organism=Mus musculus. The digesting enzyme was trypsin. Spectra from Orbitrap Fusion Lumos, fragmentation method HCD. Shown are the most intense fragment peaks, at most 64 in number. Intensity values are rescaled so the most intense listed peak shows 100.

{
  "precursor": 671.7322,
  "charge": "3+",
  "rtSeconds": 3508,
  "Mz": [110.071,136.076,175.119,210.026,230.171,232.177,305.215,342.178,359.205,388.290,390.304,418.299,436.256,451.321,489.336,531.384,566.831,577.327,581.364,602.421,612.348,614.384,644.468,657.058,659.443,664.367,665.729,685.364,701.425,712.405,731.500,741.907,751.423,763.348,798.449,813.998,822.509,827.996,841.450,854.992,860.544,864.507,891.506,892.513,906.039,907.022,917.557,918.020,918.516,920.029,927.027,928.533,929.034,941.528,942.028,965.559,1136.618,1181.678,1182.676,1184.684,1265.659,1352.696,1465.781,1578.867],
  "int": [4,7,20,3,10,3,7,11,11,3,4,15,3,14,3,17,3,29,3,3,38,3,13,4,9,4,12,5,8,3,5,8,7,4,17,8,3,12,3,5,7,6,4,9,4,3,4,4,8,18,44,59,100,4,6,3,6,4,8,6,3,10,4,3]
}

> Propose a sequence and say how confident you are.
[TMTpro]-LLISEGNTLRPGVPSR
Certainty: 99%

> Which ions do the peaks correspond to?
175.119 y(1)
305.215 intact tag
342.178 y(3)-NH3
359.205 y(3)
390.304 a(1)
418.299 b(1)
531.384 b(2)
577.327 y(11) 2+
612.348 y(6)
644.468 b(3)
665.729 precursor-H2O 3+
685.364 y(13) 2+
701.425 b(10) 2+
731.500 b(4)
741.907 y(14) 2+
751.423 y(7)-NH3
798.449 y(15) 2+
827.996 b(13) 2+
860.544 b(5)
864.507 y(8)-NH3
917.557 b(6)
965.559 y(9)-NH3
1136.618 y(11)-NH3
1265.659 y(12)-NH3
1352.696 y(13)-NH3
1465.781 y(14)-NH3
1578.867 y(15)-NH3